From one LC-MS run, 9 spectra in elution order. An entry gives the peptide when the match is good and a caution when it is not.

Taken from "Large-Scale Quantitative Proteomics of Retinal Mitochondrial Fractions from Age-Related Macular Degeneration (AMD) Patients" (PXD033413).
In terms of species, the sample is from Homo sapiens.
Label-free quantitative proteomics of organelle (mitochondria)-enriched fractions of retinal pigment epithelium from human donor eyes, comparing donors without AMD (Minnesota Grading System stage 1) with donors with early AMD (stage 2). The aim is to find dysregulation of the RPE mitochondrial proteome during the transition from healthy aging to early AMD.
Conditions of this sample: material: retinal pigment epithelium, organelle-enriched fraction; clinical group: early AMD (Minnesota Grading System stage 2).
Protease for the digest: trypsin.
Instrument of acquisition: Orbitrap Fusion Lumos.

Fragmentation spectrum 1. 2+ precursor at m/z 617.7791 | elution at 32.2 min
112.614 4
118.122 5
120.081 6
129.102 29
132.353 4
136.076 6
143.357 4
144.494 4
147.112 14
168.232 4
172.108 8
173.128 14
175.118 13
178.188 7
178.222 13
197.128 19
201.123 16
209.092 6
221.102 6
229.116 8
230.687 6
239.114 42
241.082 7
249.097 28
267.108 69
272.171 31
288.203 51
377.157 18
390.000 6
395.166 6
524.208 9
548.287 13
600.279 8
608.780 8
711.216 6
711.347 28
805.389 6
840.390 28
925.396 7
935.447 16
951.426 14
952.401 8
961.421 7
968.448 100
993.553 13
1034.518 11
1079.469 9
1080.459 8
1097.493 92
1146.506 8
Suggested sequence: HEQEYME[Methyl]VR, 0.50 / HEQEYMEVR[Methyl], 0.30 / something unlisted, 0.20
Localization is not certain.
Neutral mass: 1233.544 Da
Annotated peaks (best match): 968.448 -> y7; 1097.493 -> y8; 267.108 -> b2; 239.114 -> a2; 249.097 -> b2-H2O; 711.347 -> y5; 840.390 -> y6; 377.157 -> b3-H2O; 951.426 -> y7-NH3; 175.118 -> y1; 548.287 -> y4; 524.208 -> b4; 1080.459 -> y8-NH3; 395.166 -> b3; 136.076 -> imm. Y

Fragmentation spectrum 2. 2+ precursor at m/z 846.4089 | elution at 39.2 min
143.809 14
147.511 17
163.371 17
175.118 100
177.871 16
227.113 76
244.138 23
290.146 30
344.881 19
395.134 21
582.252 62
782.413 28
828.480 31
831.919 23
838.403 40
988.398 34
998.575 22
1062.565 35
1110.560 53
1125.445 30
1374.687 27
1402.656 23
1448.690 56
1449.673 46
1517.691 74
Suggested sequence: SRPIIHFGSDYEDR, 0.90
Mods: none
Molecular formula: C74H110N22O24
Theoretical neutral mass: 1690.8063 Da
Species: Homo sapiens
Neutral mass: 1690.803 Da
Termini: one end was not made by the enzyme
Annotated peaks: 175.118 -> y1; 227.113 -> b2-NH3; 1517.691 -> b13; 582.252 -> y4; 1448.690 -> y12; 1110.560 -> b10; 988.398 -> y8; 1125.445 -> y9; 290.146 -> y2; 244.138 -> b2; 1402.656 -> b12

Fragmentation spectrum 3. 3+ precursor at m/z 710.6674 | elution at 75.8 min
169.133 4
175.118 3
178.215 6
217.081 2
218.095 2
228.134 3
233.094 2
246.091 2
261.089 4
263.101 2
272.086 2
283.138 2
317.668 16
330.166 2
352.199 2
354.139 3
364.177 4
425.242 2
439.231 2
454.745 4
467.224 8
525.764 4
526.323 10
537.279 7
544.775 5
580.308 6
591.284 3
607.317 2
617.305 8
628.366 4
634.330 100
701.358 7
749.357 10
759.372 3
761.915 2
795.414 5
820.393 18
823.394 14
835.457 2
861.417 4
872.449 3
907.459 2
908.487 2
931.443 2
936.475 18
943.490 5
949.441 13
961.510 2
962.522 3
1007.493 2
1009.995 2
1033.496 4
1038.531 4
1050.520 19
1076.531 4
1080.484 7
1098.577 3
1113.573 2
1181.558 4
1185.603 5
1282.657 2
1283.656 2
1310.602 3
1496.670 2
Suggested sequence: SELHIENLNMEADPGQYR[Methyl], 0.70 / something unlisted, 0.30
Neutral mass: 2128.980 Da
Annotated peaks: 634.330 -> y5; 1050.520 -> b9; 820.393 -> y7; 936.475 -> b8; 317.668 -> y5²⁺; 823.394 -> b7; 949.441 -> y8; 749.357 -> y6; 467.224 -> b4; 617.305 -> y5-NH3; 537.279 -> y4; 1080.484 -> y9; 580.308 -> b5; 261.089 -> internal-ME; 525.764 -> b9²⁺; 1181.558 -> b10; 1033.496 -> b9-NH3; 228.134 -> internal-NL; 591.284 -> b10²⁺; 1310.602 -> b11; 352.199 -> y2; 283.138 -> internal-PGQ; 217.081 -> b2; 233.094 -> internal-ME-CO; 908.487 -> a8; 1496.670 -> b13; 439.231 -> a4; 218.095 -> internal-NM-CO; 330.166 -> b3; 246.091 -> internal-NM

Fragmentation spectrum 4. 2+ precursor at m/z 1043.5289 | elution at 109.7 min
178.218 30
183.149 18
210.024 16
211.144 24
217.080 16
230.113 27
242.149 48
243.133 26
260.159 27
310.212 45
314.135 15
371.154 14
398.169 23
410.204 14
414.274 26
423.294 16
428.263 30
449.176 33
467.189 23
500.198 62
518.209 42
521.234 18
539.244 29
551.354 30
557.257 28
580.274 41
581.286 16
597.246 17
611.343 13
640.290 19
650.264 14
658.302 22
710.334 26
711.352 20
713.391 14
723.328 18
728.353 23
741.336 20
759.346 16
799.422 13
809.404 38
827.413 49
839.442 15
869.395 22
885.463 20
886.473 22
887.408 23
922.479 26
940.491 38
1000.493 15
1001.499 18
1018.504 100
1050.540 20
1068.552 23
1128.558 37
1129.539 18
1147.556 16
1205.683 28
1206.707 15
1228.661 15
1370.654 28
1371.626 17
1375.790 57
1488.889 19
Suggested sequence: EATDTPIVIQPASATETTQL, 0.90
Mods: none
Molecular formula: C89H148N22O35
Theoretical neutral mass: 2085.0477 Da
Species: Homo sapiens
Neutral mass: 2085.043 Da
Termini: one end was not made by the enzyme
Annotated peaks: 1018.504 -> y10; 500.198 -> b5-H2O; 827.413 -> b8; 242.149 -> y2-H2O; 310.212 -> internal-PIV; 518.209 -> b5; 940.491 -> b9; 809.404 -> b8-H2O; 1128.558 -> y11-H2O; 551.354 -> internal-PIVIQ; 557.257 -> internal-PASATE; 230.113 -> internal-ASA; 260.159 -> y2; 922.479 -> b9-H2O; 243.133 -> y2-NH3; 710.334 -> b7-H2O; 728.353 -> b7; 1068.552 -> b10; 1050.540 -> b10-H2O; 1001.499 -> y10-H2O isotope; 1129.539 -> y11-NH3; 597.246 -> b6-H2O; 423.294 -> internal-PIVI; 1000.493 -> y10-H2O; 314.135 -> internal-DTP; 799.422 -> a8

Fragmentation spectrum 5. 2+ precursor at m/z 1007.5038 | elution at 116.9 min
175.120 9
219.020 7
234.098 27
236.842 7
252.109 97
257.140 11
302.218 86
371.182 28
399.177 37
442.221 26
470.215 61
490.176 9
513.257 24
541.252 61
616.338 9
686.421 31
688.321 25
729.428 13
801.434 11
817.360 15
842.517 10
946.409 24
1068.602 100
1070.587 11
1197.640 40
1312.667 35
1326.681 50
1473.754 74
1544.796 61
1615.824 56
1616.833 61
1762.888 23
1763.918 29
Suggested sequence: GGHFAAFEEPELLAQDIR[Methyl], 0.75 / something unlisted, 0.25
Neutral mass: 2012.993 Da
Annotated peaks: 1068.602 -> y9; 252.109 -> b3; 302.218 -> y2; 1473.754 -> y12; 1616.833 -> y14 isotope; 1544.796 -> y13; 470.215 -> b5; 541.252 -> b6; 1615.824 -> y14; 1326.681 -> y11; 1197.640 -> y10; 399.177 -> b4; 371.182 -> a4; 234.098 -> b3-H2O; 442.221 -> a5; 688.321 -> b7; 946.409 -> b9; 513.257 -> a6; 1762.888 -> y15; 817.360 -> b8; 729.428 -> y6; 842.517 -> y7; 616.338 -> y5

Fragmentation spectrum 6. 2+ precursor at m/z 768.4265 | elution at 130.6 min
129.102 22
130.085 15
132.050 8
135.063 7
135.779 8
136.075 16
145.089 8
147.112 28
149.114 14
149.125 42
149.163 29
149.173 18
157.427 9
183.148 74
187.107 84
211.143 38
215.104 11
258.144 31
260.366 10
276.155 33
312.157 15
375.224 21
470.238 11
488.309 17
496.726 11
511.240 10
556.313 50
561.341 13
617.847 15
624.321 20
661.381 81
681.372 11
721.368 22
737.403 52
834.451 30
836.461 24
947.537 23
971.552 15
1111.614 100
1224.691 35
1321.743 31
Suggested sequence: DVPLGT[Dehydrated]PLC[Carbamidomethyl]IIVEK, 0.85 / something unlisted, 0.15
Mods: dehydration on T6 and carbamidomethylation on C9
Molecular formula: C70H118N16O20S
Theoretical neutral mass: 1534.8429 Da
Species: Homo sapiens
Neutral mass: 1534.838 Da
Annotated peaks: 1111.614 -> y10; 187.107 -> a2; 661.381 -> y12²⁺; 183.148 -> internal-PL-CO; 556.313 -> y10²⁺; 211.143 -> internal-PL; 1224.691 -> y11; 276.155 -> y2; 258.144 -> y2-H2O; 1321.743 -> y12; 147.112 -> y1; 129.102 -> y1-H2O; 375.224 -> y3; 488.309 -> y4; 130.085 -> y1-NH3; 312.157 -> b3; 971.552 -> y8; 561.341 -> internal-PLGT[Dehydrated]PL; 215.104 -> b2

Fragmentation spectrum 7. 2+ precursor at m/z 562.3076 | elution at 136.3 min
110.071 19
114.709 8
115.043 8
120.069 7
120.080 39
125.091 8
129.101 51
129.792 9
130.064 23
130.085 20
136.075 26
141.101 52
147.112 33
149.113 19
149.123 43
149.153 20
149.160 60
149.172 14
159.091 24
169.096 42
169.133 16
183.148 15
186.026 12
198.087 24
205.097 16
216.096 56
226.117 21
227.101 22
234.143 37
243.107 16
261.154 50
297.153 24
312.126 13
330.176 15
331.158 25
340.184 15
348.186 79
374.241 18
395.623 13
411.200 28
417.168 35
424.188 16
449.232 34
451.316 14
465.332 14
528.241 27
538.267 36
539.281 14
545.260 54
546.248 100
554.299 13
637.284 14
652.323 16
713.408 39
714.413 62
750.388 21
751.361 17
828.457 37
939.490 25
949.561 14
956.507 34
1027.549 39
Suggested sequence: PAQNPELLNK, 0.99
Mods: none
Molecular formula: C49H82N14O16
Theoretical neutral mass: 1122.6033 Da
Species: Homo sapiens
Neutral mass: 1122.601 Da
Termini: one end was not made by the enzyme
Annotated peaks: 141.101 -> a2; 129.101 -> y1-H2O; 261.154 -> y2; 169.096 -> b2; 713.408 -> y6; 147.112 -> y1; 411.200 -> b4; 297.153 -> b3; 750.388 -> b7; 130.085 -> y1-NH3; 374.241 -> y3; 637.284 -> b6

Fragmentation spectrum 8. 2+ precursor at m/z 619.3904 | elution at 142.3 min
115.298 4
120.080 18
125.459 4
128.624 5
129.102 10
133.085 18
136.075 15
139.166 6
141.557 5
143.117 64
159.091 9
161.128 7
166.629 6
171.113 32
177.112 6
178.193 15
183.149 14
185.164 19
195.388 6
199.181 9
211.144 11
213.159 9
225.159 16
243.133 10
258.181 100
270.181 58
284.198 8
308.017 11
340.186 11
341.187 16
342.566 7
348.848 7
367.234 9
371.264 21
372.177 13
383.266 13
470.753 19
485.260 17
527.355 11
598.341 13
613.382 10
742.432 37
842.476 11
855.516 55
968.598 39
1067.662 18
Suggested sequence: not identified
Neutral mass: 1236.766 Da

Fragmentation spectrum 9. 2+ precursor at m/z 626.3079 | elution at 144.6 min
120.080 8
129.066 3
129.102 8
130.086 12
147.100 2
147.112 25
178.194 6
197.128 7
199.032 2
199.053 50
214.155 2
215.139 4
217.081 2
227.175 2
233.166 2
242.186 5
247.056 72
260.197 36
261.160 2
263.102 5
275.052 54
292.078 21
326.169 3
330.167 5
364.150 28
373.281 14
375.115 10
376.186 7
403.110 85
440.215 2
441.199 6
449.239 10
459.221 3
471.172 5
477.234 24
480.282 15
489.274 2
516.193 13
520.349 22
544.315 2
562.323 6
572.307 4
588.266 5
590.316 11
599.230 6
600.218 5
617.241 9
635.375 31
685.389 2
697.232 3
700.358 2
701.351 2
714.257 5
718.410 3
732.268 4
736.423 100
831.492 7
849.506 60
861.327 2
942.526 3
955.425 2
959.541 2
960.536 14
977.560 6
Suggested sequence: C[Pyro-carbamidomethyl]MQLTDFILK, 0.75 / something unlisted, 0.25
Neutral mass: 1250.601 Da
Annotated peaks: 736.423 -> y6; 403.110 -> b3; 247.056 -> a2; 849.506 -> y7; 275.052 -> b2; 260.197 -> y2; 635.375 -> y5; 364.150 -> internal-TDF; 147.112 -> y1; 477.234 -> internal-LTDF; 520.349 -> y4; 480.282 -> y8-H2O²⁺; 960.536 -> y8-NH3; 373.281 -> y3; 516.193 -> b4; 130.086 -> y1-NH3; 375.115 -> a3; 617.241 -> b5; 129.102 -> y1-H2O; 120.080 -> imm. F; 197.128 -> internal-LT-H2O; 831.492 -> y7-H2O; 376.186 -> internal-DFI; 977.560 -> y8; 599.230 -> b5-H2O; 263.102 -> internal-DF; 714.257 -> b6-H2O; 330.167 -> internal-LTD; 242.186 -> y2-H2O; 600.218 -> b5-NH3; 732.268 -> b6; 215.139 -> internal-LT; 718.410 -> y6-H2O; 233.166 -> internal-FI-CO; 861.327 -> b7-H2O; 261.160 -> internal-FI; 489.274 -> internal-DFIL; 217.081 -> internal-TD; 227.175 -> internal-IL